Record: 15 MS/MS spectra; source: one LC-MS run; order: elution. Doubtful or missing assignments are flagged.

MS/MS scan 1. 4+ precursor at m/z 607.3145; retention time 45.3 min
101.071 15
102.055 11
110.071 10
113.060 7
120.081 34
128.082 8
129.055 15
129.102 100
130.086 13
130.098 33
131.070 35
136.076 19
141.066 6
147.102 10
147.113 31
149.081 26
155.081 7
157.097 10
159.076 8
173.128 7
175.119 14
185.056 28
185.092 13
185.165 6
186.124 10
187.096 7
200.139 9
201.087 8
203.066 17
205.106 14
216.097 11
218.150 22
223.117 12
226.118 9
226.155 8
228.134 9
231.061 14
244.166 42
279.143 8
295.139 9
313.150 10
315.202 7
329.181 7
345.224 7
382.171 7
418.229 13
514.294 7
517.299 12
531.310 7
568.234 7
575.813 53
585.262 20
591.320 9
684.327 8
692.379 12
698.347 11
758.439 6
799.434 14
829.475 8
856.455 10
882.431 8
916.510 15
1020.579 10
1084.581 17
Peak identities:
y1 +K	147.113
y2 +P	244.166
y3 +A	315.202
y5 +AQ	514.294
y8 +LND	856.455
y13 2+	692.379
b2 +DD	231.061
y1-H2O	129.102
y1-NH3	130.086
y2-H2O	226.155
a2	203.066
Q immonium	101.071
E immonium	102.055
Best candidate: DDPSQSANLLAEAKKLNDAQAPK via the M+2 peak
Confidence: 75%
Runners-up: DDPSQSAN(+0.98)LLAEAKKLNDAQAPK via the M+1 peak (10%)
Deamidation and a 13C precursor both add about 1 Da.

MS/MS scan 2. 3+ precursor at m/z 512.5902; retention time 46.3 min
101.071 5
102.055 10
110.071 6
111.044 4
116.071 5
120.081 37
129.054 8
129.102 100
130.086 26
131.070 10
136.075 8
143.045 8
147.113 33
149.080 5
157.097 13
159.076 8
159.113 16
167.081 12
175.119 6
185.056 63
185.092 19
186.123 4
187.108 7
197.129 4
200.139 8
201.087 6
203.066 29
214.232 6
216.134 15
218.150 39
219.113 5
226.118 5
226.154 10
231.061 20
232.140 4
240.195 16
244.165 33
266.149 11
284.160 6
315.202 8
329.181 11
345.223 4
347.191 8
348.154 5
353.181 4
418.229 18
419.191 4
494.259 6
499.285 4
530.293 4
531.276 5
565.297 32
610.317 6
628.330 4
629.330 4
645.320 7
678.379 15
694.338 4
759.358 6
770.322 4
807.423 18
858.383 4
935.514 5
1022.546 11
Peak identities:
y1 +K	147.113
y2 +A	218.150
y3 +E	347.191
y4 +A	418.229
y5 +F	565.297
y6 +I	678.379
y7 +E	807.423
y8 +K	935.514
y9 +S	1022.546
b2 +DD	231.061
b8	858.383
y1-H2O	129.102
y1-NH3	130.086
y2-H2O	200.139
y3-H2O	329.181
a2	203.066
int. PSV-H2O	266.149
int. PSV	284.160
int. VSK	315.202
int. FAE	348.154
int. FAEA	419.191
int. PSVSK	499.285
int. PSVSKE	628.330
E immonium	102.055
F immonium	120.081
Best candidate: DDPSVSKEIFAEAK
Confidence: 75%
Runners-up: none

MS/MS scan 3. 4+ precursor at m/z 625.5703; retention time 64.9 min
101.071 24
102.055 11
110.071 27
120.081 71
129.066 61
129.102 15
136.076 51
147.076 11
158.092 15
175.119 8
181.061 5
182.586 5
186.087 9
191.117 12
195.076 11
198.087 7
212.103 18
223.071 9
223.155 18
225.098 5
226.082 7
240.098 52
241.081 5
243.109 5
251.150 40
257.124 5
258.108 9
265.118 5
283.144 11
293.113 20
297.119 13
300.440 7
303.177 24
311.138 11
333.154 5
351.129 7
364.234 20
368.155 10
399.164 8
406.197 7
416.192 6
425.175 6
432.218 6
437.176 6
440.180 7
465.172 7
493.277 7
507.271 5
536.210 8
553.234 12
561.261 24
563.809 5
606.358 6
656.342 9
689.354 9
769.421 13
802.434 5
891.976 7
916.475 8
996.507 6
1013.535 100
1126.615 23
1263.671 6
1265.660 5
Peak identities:
y1 +R	175.119
y2 +Q	303.177
y3 +E	432.218
y4 +E	561.261
y5 +K	689.354
y6 +L	802.434
y7 +N	916.475
y8 +P	1013.535
y8 2+	507.271
y9 +L	1126.615
y9 2+	563.809
y10 +H	1263.671
b2 +EQ	258.108
y1-NH3	158.092
y8-NH3	996.507
b2-H2O	240.098
b2-NH3	241.081
b3-H2O	368.155
b5-H2O	553.234
a1	102.055
int. NA	186.087
int. PN	212.103
int. LH-CO	223.155
int. QN	243.109
int. LH	251.150
int. QQ	257.124
int. YE-CO	265.118
int. FY-CO	283.144
int. YE	293.113
int. FY	311.138
int. NAF	333.154
int. ILH	364.234
int. YEI	406.197
int. FYE	440.180
int. EILH	493.277
Q immonium	101.071
H immonium	110.071
F immonium	120.081
Y immonium	136.076
Best candidate: EQQNAFYEILHLPNLKEEQR
Confidence: 75%
Runners-up: none

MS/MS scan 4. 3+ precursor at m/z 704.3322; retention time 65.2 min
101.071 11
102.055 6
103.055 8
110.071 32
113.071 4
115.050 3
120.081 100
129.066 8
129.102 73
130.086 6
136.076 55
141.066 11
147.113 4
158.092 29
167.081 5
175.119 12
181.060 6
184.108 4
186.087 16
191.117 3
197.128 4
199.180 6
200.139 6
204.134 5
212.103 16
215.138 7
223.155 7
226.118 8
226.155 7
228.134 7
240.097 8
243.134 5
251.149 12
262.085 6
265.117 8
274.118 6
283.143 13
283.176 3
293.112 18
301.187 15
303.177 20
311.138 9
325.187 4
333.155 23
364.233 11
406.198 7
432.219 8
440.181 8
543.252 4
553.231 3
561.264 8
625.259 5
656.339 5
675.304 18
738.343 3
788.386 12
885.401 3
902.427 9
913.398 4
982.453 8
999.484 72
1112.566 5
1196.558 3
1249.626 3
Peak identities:
y1 +R	175.119
y2 +Q	303.177
y3 +E	432.219
y4 +E	561.264
y5 +N	675.304
y6 +L	788.386
y7 +N	902.427
y8 +P	999.484
b2 +NA	186.087
b3 +F	333.155
b5 +YE	625.259
b6 +I	738.343
y4-H2O	543.252
y7-NH3	885.401
y8-NH3	982.453
y10-CH4SO	1196.558
a2	158.092
int. PN-CO	184.108
int. LN-CO	200.139
int. PN	212.103
int. EI-CO	215.138
int. LN	228.134
int. EI	243.134
int. NM(+15.99)	262.085
int. YE-CO	265.117
int. FY-CO	283.143
int. YE	293.112
int. FY	311.138
int. PNL	325.187
int. YEI	406.198
int. FYE	440.181
Q immonium	101.071
E immonium	102.055
F immonium	120.081
Y immonium	136.076
Best candidate: NAFYEILNM(+15.99)PNLNEEQR
Confidence: 99%
Runners-up: none

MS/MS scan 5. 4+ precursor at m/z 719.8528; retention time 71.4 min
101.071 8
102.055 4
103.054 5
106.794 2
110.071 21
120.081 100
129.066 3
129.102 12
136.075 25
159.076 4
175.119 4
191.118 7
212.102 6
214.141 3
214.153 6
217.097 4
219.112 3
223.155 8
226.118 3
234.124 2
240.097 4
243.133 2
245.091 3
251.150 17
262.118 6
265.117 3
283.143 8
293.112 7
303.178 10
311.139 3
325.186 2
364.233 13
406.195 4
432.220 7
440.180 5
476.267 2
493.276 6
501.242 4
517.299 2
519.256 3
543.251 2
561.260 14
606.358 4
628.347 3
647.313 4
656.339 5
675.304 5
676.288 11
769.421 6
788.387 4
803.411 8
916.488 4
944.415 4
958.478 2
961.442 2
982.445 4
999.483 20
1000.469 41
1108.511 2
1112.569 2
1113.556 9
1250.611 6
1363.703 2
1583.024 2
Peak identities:
y1 +R	175.119
y2 +Q	303.178
y3 +E	432.220
y4 +E	561.260
y5 +N	675.304
y6 +L	788.387
y8 +PN(+0.98)	1000.469
y9 +L	1113.556
y10 +H	1250.611
y11 +L	1363.703
y13 2+ +EI	803.411
y15 2+ +FY	958.478
b2 +FN	262.118
b4 +KE	519.256
b5 +Q	647.313
b8 +QN(+0.98)A	961.442
b9 +F	1108.511
y4-H2O	543.251
b2-NH3	245.091
b4-H2O	501.242
b8-NH3	944.415
a2	234.124
int. AF-CO	191.118
int. AF	219.112
int. LH-CO	223.155
int. EI	243.133
int. LH	251.150
int. YE-CO	265.117
int. FY-CO	283.143
int. YE	293.112
int. FY	311.139
int. ILH	364.233
int. YEI	406.195
int. FYE	440.180
int. EILH	493.276
Q immonium	101.071
E immonium	102.055
H immonium	110.071
F immonium	120.081
Y immonium	136.075
Best candidate: FNKEQQN(+0.98)AFYEILHLPN(+0.98)LNEEQR
Confidence: 45%
Runners-up: FNKEQQ(+0.98)NAFYEILHLPN(+0.98)LNEEQR (35%); FNKEQQN(+0.98)AFYEILHLPNLN(+0.98)EEQR (5%); FNKEQQ(+0.98)NAFYEILHLPNLN(+0.98)EEQR (5%)
The fragments leave the site open.

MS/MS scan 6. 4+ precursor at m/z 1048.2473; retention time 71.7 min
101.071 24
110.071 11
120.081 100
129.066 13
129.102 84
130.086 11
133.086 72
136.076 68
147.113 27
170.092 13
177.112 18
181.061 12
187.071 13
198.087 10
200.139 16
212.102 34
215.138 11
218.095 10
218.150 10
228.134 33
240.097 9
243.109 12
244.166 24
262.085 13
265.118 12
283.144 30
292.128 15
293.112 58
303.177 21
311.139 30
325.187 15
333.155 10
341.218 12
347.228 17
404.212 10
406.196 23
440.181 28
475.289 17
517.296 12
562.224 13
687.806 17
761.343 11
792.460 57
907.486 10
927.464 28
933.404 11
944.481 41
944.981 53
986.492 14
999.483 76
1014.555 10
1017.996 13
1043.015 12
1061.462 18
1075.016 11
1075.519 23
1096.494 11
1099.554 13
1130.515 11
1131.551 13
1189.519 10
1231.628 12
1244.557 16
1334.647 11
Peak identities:
y1 +K	147.113
y3 +SL	347.228
y4 +Q	475.289
y7 +GFI	792.460
y8 +N(+0.98)	907.486
y16 2+	944.481
y17 2+ +M(+15.99)	1017.996
y18 2+ +N	1075.016
y19 2+ +L	1131.551
y33 3+	1334.647
b2 +AD	187.071
b5 +NNF	562.224
b8 +NKE	933.404
b9 +Q	1061.462
b10 +Q	1189.519
b12 2+ +NA	687.806
b13 2+ +F	761.343
y1-H2O	129.102
y1-NH3	130.086
y18-CH4SO 2+	1043.015
y19-CH4SO 2+	1099.554
int. PNL	325.187
int. NAF	333.155
int. ILN	341.218
int. YEI	406.196
int. FYE	440.181
Q immonium	101.071
F immonium	120.081
Y immonium	136.076
y16 2+ iso1	944.981
y18 2+ iso1	1075.519
Best candidate: ADNNFNKEQQNAFYEILNM(+15.99)PNLNEEQRN(+0.98)GFIQSLK via the M+2 peak
Confidence: 90%
Runners-up: none

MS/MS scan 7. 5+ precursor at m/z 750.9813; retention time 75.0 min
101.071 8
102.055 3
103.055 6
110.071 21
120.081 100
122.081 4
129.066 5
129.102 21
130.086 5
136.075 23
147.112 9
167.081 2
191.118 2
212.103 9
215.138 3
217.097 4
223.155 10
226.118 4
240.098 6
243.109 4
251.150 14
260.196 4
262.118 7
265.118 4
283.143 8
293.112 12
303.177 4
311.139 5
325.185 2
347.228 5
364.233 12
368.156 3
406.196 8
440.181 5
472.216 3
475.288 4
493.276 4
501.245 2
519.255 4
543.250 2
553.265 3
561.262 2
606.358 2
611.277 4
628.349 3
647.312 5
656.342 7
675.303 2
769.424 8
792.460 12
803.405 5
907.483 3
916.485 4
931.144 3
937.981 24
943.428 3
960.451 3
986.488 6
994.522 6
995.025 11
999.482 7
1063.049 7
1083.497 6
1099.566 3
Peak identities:
y1 +K	147.112
y2 +L	260.196
y3 +S	347.228
y4 +Q	475.288
y7 +GFI	792.460
y8 +N(+0.98)	907.483
y16 2+	937.981
y17 2+ +L	994.522
y18 2+ +H	1063.049
b2 +FN	262.118
b4 +KE	519.255
b5 +Q	647.312
b8 +QNA	960.451
y1-H2O	129.102
y1-NH3	130.086
b4-H2O	501.245
b8-NH3	943.428
b8-NH3 2+	472.216
int. PN	212.103
int. LT	215.138
int. LH-CO	223.155
int. QN	243.109
int. LH	251.150
int. YE-CO	265.118
int. FY-CO	283.143
int. YE	293.112
int. FY	311.139
int. LPN	325.185
int. ILH	364.233
int. YEI	406.196
int. FYE	440.181
int. EILH	493.276
int. EEQR	543.250
int. FYEI	553.265
Q immonium	101.071
E immonium	102.055
H immonium	110.071
F immonium	120.081
Y immonium	136.075
y17 2+ iso1	995.025
Best candidate: FNKEQQNAFYEILHLPNLTEEQRN(+0.98)GFIQSLK via the M+1 peak
Confidence: 85%
Runners-up: none

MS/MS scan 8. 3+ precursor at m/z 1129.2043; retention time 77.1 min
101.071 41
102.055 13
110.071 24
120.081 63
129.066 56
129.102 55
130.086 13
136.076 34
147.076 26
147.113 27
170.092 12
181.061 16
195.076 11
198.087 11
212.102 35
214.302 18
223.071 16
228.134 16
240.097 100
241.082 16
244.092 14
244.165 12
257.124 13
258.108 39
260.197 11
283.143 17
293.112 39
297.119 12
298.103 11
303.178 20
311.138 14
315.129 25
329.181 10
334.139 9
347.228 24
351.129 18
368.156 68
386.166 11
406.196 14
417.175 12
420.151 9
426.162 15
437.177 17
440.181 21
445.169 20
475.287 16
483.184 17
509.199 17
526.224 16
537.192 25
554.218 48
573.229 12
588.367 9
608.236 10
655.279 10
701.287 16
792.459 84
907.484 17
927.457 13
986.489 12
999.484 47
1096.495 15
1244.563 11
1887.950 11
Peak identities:
y1 +K	147.113
y2 +L	260.197
y3 +S	347.228
y4 +Q	475.287
y5 +I	588.367
y7 +GF	792.459
y8 +N(+0.98)	907.484
y16	1887.950
b2 +EQ	258.108
b3 +Q	386.166
y1-H2O	129.102
y1-NH3	130.086
b2-H2O	240.097
b2-NH3	241.082
b3-H2O	368.156
b4-H2O	483.184
b5-H2O	554.218
b6-H2O	701.287
a1	102.055
int. PN	212.102
int. LN	228.134
int. QN(+0.98)	244.092
int. QQ	257.124
int. FY-CO	283.143
int. YE	293.112
int. FY	311.138
int. QN(+0.98)A	315.129
int. IQS	329.181
int. N(+0.98)AF	334.139
int. YEI	406.196
int. FYE	440.181
Q immonium	101.071
F immonium	120.081
Y immonium	136.076
Best candidate: EQQN(+0.98)AFYEILNM(+15.99)PNLNEEQRN(+0.98)GFIQSLK
Confidence: 85%
Runners-up: none

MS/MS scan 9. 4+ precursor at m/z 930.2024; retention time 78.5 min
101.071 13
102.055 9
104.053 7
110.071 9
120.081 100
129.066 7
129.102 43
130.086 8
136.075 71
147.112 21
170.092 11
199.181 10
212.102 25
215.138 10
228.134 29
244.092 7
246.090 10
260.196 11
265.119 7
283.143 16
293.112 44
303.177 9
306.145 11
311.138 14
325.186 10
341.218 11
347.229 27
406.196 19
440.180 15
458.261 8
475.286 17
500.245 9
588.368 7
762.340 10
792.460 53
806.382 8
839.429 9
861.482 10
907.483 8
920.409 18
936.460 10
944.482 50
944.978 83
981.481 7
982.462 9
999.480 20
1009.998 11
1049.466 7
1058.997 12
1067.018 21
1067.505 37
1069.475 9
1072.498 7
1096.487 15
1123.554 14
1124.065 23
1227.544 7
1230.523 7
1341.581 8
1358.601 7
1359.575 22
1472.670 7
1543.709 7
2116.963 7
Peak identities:
y1 +K	147.112
y2 +L	260.196
y3 +S	347.229
y4 +Q	475.286
y5 +I	588.368
y7 +GF	792.460
y8 +N(+0.98)	907.483
y16 2+	944.482
y17 2+ +M	1009.998
y18 2+ +N	1067.018
y19 2+ +L	1123.554
b6	762.340
b8 +SA	920.409
b10 +FY	1230.523
b11 +E	1359.575
b12 +I	1472.670
y1-H2O	129.102
y1-NH3	130.086
y4-NH3	458.261
b9-H2O	1049.466
b11-H2O	1341.581
int. PN	212.102
int. LN	228.134
int. DQ	244.092
int. NM	246.090
int. YE-CO	265.119
int. FY-CO	283.143
int. YE	293.112
int. SAF	306.145
int. FY	311.138
int. PNL	325.186
int. ILN	341.218
int. YEI	406.196
int. FYE	440.180
int. KDQQ	500.245
Q immonium	101.071
E immonium	102.055
M immonium	104.053
F immonium	120.081
Y immonium	136.075
y16 2+ iso1	944.978
y19 2+ iso1	1124.065
Best candidate: FN(+0.98)KDQQSAFYEILNMPNLNEEQRN(+0.98)GFIQSLK
Confidence: 55%
Runners-up: FNKDQ(+0.98)QSAFYEILNMPNLNEEQRN(+0.98)GFIQSLK (20%); FNKDQQ(+0.98)SAFYEILNMPNLNEEQRN(+0.98)GFIQSLK (20%)
The fragments leave the site open.

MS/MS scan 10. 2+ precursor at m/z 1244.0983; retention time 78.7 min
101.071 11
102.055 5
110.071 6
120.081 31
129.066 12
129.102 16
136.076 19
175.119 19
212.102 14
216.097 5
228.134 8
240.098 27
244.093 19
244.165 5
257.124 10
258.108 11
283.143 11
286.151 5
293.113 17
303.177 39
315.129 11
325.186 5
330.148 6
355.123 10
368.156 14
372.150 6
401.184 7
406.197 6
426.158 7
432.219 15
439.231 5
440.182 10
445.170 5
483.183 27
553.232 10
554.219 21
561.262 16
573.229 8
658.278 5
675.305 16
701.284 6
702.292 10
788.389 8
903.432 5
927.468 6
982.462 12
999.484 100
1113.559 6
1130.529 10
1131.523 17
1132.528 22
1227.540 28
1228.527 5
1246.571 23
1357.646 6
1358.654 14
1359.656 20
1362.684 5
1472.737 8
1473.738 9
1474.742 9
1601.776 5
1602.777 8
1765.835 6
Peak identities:
y1 +R	175.119
y2 +Q	303.177
y3 +E	432.219
y4 +E	561.262
y5 +N	675.305
y6 +L	788.389
y8 +PN	999.484
b2 +EQ	258.108
y2-NH3	286.151
y5-NH3	658.278
y8-NH3	982.462
b2-H2O	240.098
b3-H2O	368.156
b4-H2O	483.183
b5-H2O	554.219
b6-H2O	701.284
a1	102.055
int. PN	212.102
int. QN(+0.98)-CO	216.097
int. NL	228.134
int. QN(+0.98)	244.093
int. QQ	257.124
int. YE	293.113
int. QN(+0.98)A	315.129
int. LPN	325.186
int. QQN(+0.98)	372.150
int. YEI	406.197
int. PNLN	439.231
int. FYE	440.182
Q immonium	101.071
H immonium	110.071
F immonium	120.081
Y immonium	136.076
b6-H2O iso1	702.292
Best candidate: EQQN(+0.98)AFYEILHLPNLNEEQR via the M+1 peak
Confidence: 90%
Runners-up: none

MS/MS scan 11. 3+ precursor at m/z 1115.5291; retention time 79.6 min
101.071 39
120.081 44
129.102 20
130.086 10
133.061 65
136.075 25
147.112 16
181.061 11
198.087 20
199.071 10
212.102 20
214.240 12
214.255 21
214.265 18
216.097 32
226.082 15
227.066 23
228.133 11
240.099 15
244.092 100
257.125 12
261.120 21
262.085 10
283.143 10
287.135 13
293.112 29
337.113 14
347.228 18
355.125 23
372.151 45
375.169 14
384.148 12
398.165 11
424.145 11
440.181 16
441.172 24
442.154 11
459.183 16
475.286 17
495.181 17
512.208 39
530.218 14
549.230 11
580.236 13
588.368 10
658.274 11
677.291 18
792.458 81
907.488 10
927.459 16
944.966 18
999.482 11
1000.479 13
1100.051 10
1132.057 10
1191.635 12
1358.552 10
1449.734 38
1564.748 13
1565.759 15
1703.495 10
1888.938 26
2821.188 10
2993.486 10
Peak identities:
y1 +K	147.112
y3 +SL	347.228
y4 +Q	475.286
y5 +I	588.368
y7 +GF	792.458
y8 +N(+0.98)	907.488
y10 +QR	1191.635
y12 +EE	1449.734
y13 +N(+0.98)	1564.748
y16 +PNL	1888.938
y16 2+	944.966
y19 2+ +LNM(+15.99)	1132.057
b2 +DQ	244.092
b3 +Q	372.151
b4 +S	459.183
b5 +A	530.218
b6 +F	677.291
y1-H2O	129.102
y1-NH3	130.086
y19-CH4SO 2+	1100.051
b2-H2O	226.082
b2-NH3	227.066
b3-NH3	355.125
b4-H2O	441.172
b4-NH3	442.154
b5-H2O	512.208
a2	216.097
int. PN	212.102
int. LN	228.133
int. QQ	257.125
int. NM(+15.99)	262.085
int. QSA	287.135
int. YE	293.112
int. LNM(+15.99)	375.169
int. FYE	440.181
Q immonium	101.071
F immonium	120.081
Y immonium	136.075
y13 iso1	1565.759
Best candidate: DQQSAFYEILNM(+15.99)PNLN(+0.98)EEQRN(+0.98)GFIQSLK
Confidence: 95%
Runners-up: none

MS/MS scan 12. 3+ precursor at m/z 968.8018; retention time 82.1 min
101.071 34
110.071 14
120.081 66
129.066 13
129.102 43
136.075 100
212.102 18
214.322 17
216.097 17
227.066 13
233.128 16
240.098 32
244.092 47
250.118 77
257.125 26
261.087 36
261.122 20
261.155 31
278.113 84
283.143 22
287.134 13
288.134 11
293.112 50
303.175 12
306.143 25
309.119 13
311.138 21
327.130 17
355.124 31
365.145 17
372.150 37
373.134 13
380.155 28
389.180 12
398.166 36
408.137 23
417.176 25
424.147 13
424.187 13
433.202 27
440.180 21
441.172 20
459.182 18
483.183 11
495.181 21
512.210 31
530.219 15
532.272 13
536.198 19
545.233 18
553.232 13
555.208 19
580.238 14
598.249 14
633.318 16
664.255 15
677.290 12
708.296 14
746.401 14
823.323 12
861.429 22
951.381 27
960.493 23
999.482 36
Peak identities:
y2 +NK	261.155
y4 +GN(+0.98)	433.202
y5 +V	532.272
y6 +T	633.318
y7 +L	746.401
y8 +D	861.429
y9 +V	960.493
b2 +NY	278.113
b3 +S	365.145
y1-H2O	129.102
b2-NH3	261.087
a2	250.118
int. PYY	424.187
int. YYN	441.172
Q immonium	101.071
Y immonium	136.075
Best candidate: NYSPYYNTIDDLKDQIVDLTVGN(+0.98)NK via the M+1 peak
Confidence: 80%
Runners-up: NYSPYYN(+0.98)TIDDLKDQIVDLTVGN(+0.98)NK (5%)

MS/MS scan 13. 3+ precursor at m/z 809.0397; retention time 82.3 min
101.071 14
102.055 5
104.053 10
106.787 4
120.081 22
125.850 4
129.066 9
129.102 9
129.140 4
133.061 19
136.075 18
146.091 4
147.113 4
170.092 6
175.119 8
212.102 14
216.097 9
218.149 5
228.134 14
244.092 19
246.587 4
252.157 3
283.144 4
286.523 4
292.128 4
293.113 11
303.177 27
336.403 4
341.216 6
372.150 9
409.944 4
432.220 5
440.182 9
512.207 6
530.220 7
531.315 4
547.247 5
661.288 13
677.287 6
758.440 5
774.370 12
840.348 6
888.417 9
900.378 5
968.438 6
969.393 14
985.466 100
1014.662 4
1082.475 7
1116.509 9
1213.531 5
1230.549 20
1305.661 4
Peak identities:
y1 +R	175.119
y2 +Q	303.177
y3 +E	432.220
y4 +D	547.247
y5 +N	661.288
y6 +L	774.370
y7 +N	888.417
y8 +P	985.466
y9 +M	1116.509
y10 +N	1230.549
b2 +DQ	244.092
b3 +Q	372.150
b5 +SA	530.220
b6 +F	677.287
b7 +Y	840.348
b8 +E	969.393
b9 +I	1082.475
y8-NH3	968.438
y10-NH3	1213.531
b5-H2O	512.207
a2	216.097
int. PN	212.102
int. LN	228.134
int. YE	293.113
int. ILN	341.216
int. FYE	440.182
Q immonium	101.071
E immonium	102.055
M immonium	104.053
F immonium	120.081
Y immonium	136.075
Best candidate: DQQSAFYEILNMPNLNDEQR
Confidence: 75%
Runners-up: none

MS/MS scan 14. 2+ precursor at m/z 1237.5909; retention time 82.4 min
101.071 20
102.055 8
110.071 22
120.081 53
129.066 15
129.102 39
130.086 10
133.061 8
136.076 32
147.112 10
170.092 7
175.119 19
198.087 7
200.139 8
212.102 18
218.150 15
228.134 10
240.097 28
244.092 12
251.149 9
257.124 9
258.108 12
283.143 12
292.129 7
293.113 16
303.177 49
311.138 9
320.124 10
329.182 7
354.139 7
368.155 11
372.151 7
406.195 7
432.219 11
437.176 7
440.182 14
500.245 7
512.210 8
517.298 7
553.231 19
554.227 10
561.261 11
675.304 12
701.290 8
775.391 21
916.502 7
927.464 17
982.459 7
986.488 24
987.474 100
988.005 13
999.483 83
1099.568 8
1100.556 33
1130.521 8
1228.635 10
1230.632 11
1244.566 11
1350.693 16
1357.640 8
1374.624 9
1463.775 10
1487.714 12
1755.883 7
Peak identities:
y1 +R	175.119
y2 +Q	303.177
y3 +E	432.219
y4 +E	561.261
y6 +LT	775.391
y8 +PN(+0.98)	987.474
y9 +L	1100.556
y11 +LH	1350.693
y12 +I	1463.775
y14 +YE	1755.883
b2 +EQ	258.108
b11	1374.624
b12 +L	1487.714
b2-H2O	240.097
b3-H2O	368.155
b6-H2O	701.290
a1	102.055
int. QN(+0.98)	244.092
int. LH	251.149
int. QQ	257.124
int. FY-CO	283.143
int. YE	293.113
int. FY	311.138
int. QQN(+0.98)	372.151
int. YEI	406.195
int. FYE	440.182
Q immonium	101.071
H immonium	110.071
F immonium	120.081
Y immonium	136.076
Best candidate: EQQN(+0.98)AFYEILHLPN(+0.98)LTEEQR
Confidence: 75%
Runners-up: none

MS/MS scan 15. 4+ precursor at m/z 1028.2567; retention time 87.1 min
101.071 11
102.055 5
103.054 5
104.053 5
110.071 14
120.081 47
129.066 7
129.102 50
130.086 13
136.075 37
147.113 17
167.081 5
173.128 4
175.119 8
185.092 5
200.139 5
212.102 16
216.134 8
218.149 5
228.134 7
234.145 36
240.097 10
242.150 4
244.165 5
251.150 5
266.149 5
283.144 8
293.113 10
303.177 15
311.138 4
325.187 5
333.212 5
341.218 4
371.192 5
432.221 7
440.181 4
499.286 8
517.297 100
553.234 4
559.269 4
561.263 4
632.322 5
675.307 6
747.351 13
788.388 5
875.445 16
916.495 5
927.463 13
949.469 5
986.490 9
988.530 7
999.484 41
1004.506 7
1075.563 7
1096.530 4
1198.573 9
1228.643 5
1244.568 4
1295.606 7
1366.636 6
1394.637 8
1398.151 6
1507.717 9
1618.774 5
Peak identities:
y1 +K	147.113
y2 +S	234.145
y3 +V	333.212
y5 +PS	517.297
y6 +D	632.322
y7 +D	747.351
y8 +K	875.445
y9 +L	988.530
y10 +S	1075.563
b21 2+	1295.606
b30 3+	1198.573
y1-H2O	129.102
y1-NH3	130.086
y2-H2O	216.134
y5-H2O	499.286
b2-H2O	240.097
b5-H2O	553.234
a1	102.055
int. PS-H2O	167.081
int. PS	185.092
int. NL-CO	200.139
int. PN	212.102
int. NL	228.134
int. IQ	242.150
int. LH	251.150
int. FY-CO	283.144
int. FY	311.138
int. LPN	325.187
int. PSVS	371.192
int. NGFI	432.221
Q immonium	101.071
H immonium	110.071
F immonium	120.081
Y immonium	136.075
Best candidate: EQQNAFYEILHLPNLTEEQRNGFIQSLKDDPSVSK, carrying a sodium ion in place of a proton (+21.982 Da) at an undetermined site
Confidence: 40%
Runners-up: none

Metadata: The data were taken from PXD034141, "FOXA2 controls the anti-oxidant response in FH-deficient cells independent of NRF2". The origin of the sample is Mus musculus. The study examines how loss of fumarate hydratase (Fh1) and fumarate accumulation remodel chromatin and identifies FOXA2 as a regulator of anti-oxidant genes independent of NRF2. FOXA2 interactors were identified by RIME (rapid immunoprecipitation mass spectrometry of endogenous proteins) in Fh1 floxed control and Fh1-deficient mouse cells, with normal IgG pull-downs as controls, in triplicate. Sample details: strain: Fh1fl/fl cell line; material: cells; genotype: wild type (Fh1 floxed); treatment: normal IgG pull-down; time: 48 hours culture; extract: RIME immunoprecipitation, on-bead tryptic digest. Digestion protease: trypsin. MS instrument: Q Exactive HF | fragmentation: HCD.